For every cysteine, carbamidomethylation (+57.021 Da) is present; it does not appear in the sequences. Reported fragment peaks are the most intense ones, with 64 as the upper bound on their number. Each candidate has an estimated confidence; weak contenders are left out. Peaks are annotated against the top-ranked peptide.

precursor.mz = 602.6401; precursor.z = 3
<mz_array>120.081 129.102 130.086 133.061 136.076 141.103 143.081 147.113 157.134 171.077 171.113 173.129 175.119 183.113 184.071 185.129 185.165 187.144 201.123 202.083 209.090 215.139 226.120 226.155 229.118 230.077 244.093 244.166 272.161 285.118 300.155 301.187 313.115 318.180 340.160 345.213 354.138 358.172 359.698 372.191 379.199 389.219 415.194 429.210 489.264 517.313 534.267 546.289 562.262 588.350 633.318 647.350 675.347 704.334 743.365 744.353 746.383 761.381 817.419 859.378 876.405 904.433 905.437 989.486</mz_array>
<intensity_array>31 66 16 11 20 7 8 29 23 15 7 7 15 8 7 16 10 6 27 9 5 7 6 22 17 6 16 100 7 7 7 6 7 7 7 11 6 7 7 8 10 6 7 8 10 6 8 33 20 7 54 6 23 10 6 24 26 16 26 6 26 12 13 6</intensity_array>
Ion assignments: 147.113 is y1 +K, 244.166 is y2 +P, 345.213 is y3 +T, 489.264 is y5 +GS, 546.289 is y6 +G, 633.318 is y7 +S, 761.381 is y8 +Q, 876.405 is y9 +D, 989.486 is y10 +L, 230.077 is b2 +ND, 358.172 is b3 +K, 415.194 is b4 +G, 562.262 is b5 +F, 675.347 is b6 +I, 746.383 is b7 +A, 817.419 is b8 +A, 129.102 is y1-H2O, 130.086 is y1-NH3, 226.155 is y2-H2O, 743.365 is y8-H2O, 744.353 is y8-NH3, 372.191 is y8-H2O(2+), 859.378 is y9-NH3, 340.160 is b3-H2O, 171.077 is b3-NH3(2+), 202.083 is a2, 534.267 is a5, 647.350 is a6, 143.081 is int. AA, 157.134 is int. IA-CO, 185.129 is int. IA, 201.123 is int. LD-CO, 229.118 is int. LD, 244.093 is int. DQ, 300.155 is int. ALD, 318.180 is int. GFI, 389.219 is int. GFIA, 120.081 is imm(F)
Potential peptides: {"NDKGFIAALDQSGGSTPK": "very strong, 99%"}
Matched intensity: 77%
Bond coverage: 15 of 17
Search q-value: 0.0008
Species: Treponema denticola
Precursor neutral mass: 1804.898 Da
Order not shown by the fragments: N1-D2, G14-S15

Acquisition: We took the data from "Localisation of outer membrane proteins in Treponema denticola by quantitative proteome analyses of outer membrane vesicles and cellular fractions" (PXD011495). The analysed material came from Treponema denticola ATCC 35405. Conditions of this sample: strain: ATCC 35405. Cleaved with trypsin. Instrument of acquisition: Q Exactive.